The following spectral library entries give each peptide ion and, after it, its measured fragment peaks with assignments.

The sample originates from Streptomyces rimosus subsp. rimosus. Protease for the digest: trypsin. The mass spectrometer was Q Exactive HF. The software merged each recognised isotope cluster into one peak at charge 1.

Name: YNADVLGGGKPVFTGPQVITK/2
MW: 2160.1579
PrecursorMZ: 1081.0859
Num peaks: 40
248.161 12 y2
278.114 17 b2
301.115 6 int. NAD
349.152 5 b3
361.245 10 y3
400.184 9 int. NADV
413.252 7
447.153 6 b4-NH3
464.180 24 b4
513.266 4
518.228 5
535.254 8 a5
563.248 14 b5
676.334 7 b6
685.427 7 y6
742.450 9 y7
743.440 6
744.414 5
826.451 7
843.497 9 y8
939.537 5
975.493 6 b10
990.567 12 y9
1026.545 4
1125.616 6
1172.610 4
1186.688 62 y11
1238.700 12
1277.581 8
1364.617 12
1371.817 7 y13
1428.827 12 y14
1463.680 5
1485.848 40 y15
1598.935 21 y16
1698.006 9 y17
1800.933 8 b18
1813.036 4 y18
2144.149 6
2161.170 100 p
Estimated confidence: 99%